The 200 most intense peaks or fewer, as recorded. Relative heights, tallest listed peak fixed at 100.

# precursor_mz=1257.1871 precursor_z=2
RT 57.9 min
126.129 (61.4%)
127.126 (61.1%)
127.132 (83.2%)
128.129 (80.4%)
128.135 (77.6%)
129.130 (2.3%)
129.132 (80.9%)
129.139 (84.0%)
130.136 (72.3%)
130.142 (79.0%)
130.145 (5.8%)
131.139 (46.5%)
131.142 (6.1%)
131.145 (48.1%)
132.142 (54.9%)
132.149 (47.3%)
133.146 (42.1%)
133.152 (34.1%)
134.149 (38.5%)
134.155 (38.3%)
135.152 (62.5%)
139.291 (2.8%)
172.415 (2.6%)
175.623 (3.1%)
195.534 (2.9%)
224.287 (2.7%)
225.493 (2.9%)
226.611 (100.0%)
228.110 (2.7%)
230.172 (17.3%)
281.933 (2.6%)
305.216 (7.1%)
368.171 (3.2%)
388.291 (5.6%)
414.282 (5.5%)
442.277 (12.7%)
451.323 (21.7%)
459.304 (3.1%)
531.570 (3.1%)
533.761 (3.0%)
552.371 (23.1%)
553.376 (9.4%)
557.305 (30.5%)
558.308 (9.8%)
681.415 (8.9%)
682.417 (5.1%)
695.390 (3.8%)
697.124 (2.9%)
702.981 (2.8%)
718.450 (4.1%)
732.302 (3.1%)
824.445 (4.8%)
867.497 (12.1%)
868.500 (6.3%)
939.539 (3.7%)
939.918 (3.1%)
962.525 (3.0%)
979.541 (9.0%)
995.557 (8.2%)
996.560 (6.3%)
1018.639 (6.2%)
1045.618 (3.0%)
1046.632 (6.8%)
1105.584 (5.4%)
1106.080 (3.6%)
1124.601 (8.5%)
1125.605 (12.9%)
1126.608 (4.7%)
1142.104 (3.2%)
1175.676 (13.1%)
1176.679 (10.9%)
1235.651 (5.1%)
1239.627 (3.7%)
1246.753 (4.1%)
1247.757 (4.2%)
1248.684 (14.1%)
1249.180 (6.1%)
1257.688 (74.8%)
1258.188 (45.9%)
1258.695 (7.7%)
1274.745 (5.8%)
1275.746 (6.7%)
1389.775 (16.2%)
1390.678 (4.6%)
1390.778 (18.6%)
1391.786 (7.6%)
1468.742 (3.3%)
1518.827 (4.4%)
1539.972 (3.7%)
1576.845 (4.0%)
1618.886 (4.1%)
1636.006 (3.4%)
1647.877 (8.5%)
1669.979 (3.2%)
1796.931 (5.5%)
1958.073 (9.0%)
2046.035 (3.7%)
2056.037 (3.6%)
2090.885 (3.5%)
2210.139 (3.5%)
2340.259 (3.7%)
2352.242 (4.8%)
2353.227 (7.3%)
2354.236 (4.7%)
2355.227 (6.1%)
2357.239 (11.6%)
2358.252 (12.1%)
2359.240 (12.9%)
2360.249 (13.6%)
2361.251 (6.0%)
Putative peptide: [TMTpro]-HDGK[TMTpro]EVDEGAWETK[TMTpro] [near certain, 99%]
Chemical formula: C92[13C]21H176N22[15N]6O35; Monoisotopic mass: 2512.3380 Da; Precursor error: +8.6 ppm; Bond coverage: 11 of 13; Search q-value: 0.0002; Protein: Protein LYRIC (Mtdh, Q80WJ7); Organism: Mus musculus; Residues whose order the peaks leave open: G3-K4, G9-A10
Explained peaks: reporter (126.129), reporter (127.126), reporter (127.132), reporter (128.129), reporter (128.135), reporter (129.130), reporter (129.132), reporter (129.139), reporter (130.136), reporter (130.142), reporter (130.145), reporter (131.139), reporter (131.142), reporter (131.145), reporter (132.142), reporter (132.149), reporter (133.146), reporter (133.152), reporter (134.149), reporter (134.155), reporter (135.152), cleaved tag (305.216), a1 (414.282), b1 (442.277), y1 (451.323), y2 (552.371), y2 iso1 (553.376), b2 (557.305), b2 iso1 (558.308), y3 (681.415), y3 iso1 (682.417), b7^2 (695.390), internal GK[TMTpro]EV (718.450), y4 (867.497), y4 iso1 (868.500), y6 (995.557), y6 iso1 (996.560), a4 (1018.639), b4 (1046.632), y7 (1124.601), b5 (1175.676), b5 iso1 (1176.679), y8 (1239.627), a6 (1246.753), a6 iso1 (1247.757), p-17^2 (1248.684), p-17^2 iso1 (1249.180), b6 (1274.745), b6 iso1 (1275.746), b7 (1389.775), b7 iso1 (1390.778), b7 iso2 (1391.786), b8 (1518.827), b13-17 (2046.035)

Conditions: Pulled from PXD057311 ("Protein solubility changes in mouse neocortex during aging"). The sample was sourced from Mus musculus. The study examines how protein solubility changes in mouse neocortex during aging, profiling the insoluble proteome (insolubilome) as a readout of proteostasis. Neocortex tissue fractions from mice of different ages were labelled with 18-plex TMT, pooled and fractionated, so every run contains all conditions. The sample: run type: fraction series; material: neocortex; fraction: basic pH fraction 54. Proteins were digested with trypsin. These are HCD spectra acquired on Orbitrap Exploris 480.